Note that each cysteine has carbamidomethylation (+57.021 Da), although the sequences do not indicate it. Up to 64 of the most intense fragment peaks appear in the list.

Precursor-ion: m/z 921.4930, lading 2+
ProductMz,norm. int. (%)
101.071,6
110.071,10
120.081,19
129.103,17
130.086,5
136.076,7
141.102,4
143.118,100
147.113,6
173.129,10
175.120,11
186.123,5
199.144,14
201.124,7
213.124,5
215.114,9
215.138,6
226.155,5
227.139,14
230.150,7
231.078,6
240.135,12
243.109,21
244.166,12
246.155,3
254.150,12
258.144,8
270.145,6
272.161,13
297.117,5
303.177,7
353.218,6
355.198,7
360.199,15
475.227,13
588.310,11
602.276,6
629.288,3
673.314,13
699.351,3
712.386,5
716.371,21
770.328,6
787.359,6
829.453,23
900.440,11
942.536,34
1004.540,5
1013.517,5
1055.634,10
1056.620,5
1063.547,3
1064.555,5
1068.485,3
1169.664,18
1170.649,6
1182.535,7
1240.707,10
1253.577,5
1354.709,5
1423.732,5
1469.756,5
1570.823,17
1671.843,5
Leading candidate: TAVTDNANILLQIDNAR
ID confidence: weak
Other contenders: TATVDNANILLQIDNAR (very weak)
Fragment assignments (top candidate):
y1: 175.120
y2: 246.155
y3: 360.199
y4: 475.227
y5: 588.310
y6: 716.371
y7: 829.453
y8: 942.536
y9: 1055.634
y10: 1169.664
y11: 1240.707
y13: 1469.756
y14: 1570.823
b3: 272.161
b6: 602.276
b7: 673.314
b8: 787.359
b9: 900.440
b10: 1013.517
y6-NH3: 699.351
b3-H2O: 254.150
b4-H2O: 355.198
b8-NH3: 770.328
a3: 244.166
VT-CO internal: 173.129
VT internal: 201.124
Imm-Q: 101.071

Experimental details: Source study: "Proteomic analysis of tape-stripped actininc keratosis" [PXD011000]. Sample origin: Homo sapiens. Sample details: material: skin stratum corneum (tape strip); clinical group: normal skin. Proteolytic enzyme: trypsin. Instrument: Q Exactive; fragmentation: HCD.